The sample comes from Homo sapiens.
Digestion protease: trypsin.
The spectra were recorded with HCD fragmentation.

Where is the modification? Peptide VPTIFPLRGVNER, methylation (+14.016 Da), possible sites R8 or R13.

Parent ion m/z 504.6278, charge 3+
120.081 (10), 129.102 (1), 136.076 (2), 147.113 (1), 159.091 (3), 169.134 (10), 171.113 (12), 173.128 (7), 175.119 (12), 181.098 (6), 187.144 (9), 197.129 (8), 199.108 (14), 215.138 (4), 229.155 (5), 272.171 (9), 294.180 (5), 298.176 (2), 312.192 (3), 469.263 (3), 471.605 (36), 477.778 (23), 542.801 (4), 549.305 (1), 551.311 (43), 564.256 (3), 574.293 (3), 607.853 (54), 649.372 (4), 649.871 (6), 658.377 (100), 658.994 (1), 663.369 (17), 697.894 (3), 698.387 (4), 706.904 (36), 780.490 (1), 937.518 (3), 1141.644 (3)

The site of modification is R8; the peptide is VPTIFPLR[+14.0157]GVNER. The modification must be on R8, not on R13, to fit y1 at 175.119 and y5 at 574.293.

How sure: 0.99
Assignments: 120.081 immonium F, 169.134 a2, 171.113 internal PT-CO, 175.119 y1, 181.098 internal PT-H2O, 187.144 internal TI-CO, 197.129 b2, 199.108 internal PT, 215.138 internal TI, 294.180 internal PTI-H2O, 298.176 b3, 312.192 internal PTI, 469.263 y8-NH3++, 471.605 y12+++, 477.778 y8++, 542.801 y9-NH3++, 551.311 y9++, 574.293 y5, 607.853 y10++, 649.372 y11-H2O++, 649.871 y11-H2O++ isotope, 658.377 y11++, 697.894 y12-H2O++, 698.387 y12-NH3++, 706.904 y12++, 937.518 y8-NH3